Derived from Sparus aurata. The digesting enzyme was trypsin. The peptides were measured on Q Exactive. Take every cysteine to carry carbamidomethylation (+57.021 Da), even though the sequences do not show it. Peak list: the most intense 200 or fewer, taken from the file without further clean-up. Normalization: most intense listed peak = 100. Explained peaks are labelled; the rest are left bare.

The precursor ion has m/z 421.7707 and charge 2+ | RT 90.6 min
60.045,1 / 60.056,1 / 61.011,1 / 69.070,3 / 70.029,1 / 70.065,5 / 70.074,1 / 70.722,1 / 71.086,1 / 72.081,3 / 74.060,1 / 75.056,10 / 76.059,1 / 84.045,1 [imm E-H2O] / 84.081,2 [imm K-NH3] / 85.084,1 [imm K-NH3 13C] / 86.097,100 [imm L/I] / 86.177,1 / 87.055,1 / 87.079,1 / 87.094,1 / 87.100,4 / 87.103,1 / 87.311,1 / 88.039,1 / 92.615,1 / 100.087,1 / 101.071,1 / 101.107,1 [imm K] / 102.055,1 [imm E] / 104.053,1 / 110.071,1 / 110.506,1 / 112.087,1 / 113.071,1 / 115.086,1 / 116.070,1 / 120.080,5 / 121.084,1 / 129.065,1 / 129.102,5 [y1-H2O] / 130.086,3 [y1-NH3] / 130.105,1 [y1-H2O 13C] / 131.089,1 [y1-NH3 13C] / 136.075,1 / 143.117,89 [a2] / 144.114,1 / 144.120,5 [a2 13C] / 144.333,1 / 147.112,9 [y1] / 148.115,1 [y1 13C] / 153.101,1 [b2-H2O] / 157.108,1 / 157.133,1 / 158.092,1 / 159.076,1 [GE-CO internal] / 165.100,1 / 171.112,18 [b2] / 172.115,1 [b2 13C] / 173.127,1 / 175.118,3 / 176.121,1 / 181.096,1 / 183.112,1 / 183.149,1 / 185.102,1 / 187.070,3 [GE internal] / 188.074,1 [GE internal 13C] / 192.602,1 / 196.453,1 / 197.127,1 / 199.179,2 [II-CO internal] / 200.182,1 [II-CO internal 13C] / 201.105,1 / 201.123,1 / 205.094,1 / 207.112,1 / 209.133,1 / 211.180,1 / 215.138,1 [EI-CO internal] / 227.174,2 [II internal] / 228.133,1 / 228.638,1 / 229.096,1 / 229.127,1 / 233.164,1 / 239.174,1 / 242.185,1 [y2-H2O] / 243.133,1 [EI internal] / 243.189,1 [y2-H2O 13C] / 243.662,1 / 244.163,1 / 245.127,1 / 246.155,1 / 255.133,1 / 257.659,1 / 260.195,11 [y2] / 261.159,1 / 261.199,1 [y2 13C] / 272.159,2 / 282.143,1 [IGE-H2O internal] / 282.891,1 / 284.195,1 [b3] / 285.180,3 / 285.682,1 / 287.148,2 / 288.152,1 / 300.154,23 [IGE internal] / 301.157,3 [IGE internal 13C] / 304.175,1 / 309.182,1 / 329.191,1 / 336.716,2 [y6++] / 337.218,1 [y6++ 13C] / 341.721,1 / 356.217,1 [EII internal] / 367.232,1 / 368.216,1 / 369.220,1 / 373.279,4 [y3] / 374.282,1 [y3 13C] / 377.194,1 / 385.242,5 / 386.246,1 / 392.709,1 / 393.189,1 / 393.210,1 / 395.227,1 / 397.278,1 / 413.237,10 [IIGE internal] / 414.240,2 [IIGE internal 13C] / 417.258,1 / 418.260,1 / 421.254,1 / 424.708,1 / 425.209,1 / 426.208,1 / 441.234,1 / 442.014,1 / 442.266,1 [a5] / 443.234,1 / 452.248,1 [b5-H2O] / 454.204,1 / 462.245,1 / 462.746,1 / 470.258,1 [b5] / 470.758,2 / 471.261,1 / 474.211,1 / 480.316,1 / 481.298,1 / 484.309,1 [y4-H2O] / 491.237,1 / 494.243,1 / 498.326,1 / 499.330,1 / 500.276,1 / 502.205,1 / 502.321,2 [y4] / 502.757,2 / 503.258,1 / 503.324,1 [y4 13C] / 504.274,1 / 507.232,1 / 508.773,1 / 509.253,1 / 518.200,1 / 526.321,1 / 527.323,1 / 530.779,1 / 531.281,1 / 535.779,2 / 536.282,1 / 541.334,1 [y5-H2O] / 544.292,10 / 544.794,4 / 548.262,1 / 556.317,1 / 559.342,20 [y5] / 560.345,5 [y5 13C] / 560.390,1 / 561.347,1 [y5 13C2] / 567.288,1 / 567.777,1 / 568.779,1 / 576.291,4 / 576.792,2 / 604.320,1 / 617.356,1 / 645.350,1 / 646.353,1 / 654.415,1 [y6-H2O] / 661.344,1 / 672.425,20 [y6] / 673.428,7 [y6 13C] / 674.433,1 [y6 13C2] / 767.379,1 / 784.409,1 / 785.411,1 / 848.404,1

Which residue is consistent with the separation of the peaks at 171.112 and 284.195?
The gap comes to 113.083. The residue that fits is leucine or isoleucine (L/I), residue mass 113.084.

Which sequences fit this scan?
GIIGEIIK (99%)

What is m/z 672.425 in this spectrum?
At m/z 672.425 the ion is y6, which denotes the last 6 residues (IGEIIK), charge 1+.